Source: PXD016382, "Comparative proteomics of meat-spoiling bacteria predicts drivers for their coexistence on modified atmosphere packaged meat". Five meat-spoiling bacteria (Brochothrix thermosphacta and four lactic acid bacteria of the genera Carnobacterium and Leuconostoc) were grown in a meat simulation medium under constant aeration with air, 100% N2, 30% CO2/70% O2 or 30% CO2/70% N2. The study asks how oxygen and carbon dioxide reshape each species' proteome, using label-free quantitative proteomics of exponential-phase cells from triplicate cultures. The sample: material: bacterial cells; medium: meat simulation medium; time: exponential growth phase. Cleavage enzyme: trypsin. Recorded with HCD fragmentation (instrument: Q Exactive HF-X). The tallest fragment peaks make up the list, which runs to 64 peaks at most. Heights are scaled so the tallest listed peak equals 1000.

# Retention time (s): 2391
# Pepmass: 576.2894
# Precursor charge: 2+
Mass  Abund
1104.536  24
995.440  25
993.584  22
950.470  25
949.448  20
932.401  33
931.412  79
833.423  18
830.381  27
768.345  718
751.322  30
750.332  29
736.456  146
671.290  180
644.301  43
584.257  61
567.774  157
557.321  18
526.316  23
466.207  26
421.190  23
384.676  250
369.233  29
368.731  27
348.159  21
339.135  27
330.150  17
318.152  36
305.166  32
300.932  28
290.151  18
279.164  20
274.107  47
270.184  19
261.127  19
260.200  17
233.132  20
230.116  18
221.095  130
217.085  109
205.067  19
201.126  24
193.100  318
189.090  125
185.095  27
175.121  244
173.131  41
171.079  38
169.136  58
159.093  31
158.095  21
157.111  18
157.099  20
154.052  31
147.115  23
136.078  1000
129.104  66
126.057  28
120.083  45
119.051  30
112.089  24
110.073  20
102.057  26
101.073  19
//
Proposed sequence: RNNMQWFR, probability 0.90
Modifications: none; Molecular formula: C50H74N18O12S; Share of listed intensity explained: 13%; Cleavages seen: 4 of 7; Protein's organism: Carnobacterium maltaromaticum; Stretches of unproven order: N2-Q5
Interpreted peaks:
120.083 F immonium
158.095 y1-NH3
159.093 W immonium
175.121 y1
305.166 y2-NH3
567.774 precursor-NH3 2+
644.301 b5
750.332 y5-NH3
830.381 b6
995.440 y7